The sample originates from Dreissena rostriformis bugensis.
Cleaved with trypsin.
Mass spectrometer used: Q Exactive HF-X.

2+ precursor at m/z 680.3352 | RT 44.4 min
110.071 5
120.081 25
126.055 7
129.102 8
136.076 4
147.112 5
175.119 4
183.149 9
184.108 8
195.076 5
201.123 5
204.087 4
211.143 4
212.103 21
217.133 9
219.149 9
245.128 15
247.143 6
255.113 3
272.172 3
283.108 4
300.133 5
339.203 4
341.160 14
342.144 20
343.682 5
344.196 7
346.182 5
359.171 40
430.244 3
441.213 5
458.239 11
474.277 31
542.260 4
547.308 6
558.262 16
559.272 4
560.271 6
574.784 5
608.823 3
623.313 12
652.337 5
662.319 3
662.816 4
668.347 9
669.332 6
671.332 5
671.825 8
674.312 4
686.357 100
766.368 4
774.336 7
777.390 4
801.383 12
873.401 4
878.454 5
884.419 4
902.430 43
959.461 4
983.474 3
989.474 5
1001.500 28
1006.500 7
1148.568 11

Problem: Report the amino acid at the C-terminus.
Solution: Lysine, i.e. K.

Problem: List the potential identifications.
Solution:
- NPFVTDPDGNRK: high, 99%

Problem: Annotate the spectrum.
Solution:
immonium F: 120.081
y1-H2O: 129.102
y1: 147.112
a2: 184.108
b2-NH3: 195.076
internal-VT: 201.123
b2: 212.103
internal-PF-CO: 217.133
internal-FV-CO: 219.149
internal-PF: 245.128
internal-FV: 247.143
b3-H2O: 341.160
b3-NH3: 342.144
y6++: 343.682
internal-PFV: 344.196
b3: 359.171
a4: 430.244
b4-NH3: 441.213
b4: 458.239
y4: 474.277
b5-NH3: 542.260
internal-PFVTD: 560.271
y10++: 574.784
y11++: 623.313
y6-H2O: 668.347
y6-NH3: 669.332
precursor-H2O++: 671.332
precursor-NH3++: 671.825
b6: 674.312
y6: 686.357
y7: 801.383
y8-H2O: 884.419
y8: 902.430
y9: 1001.500
y10: 1148.568

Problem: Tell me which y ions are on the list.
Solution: y1, y4, y6, y7, y8, y9, y10 and y11.

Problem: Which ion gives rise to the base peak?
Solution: The peak at m/z 686.357 comes from y6, that is, the last 6 residues (PDGNRK), charge 1+.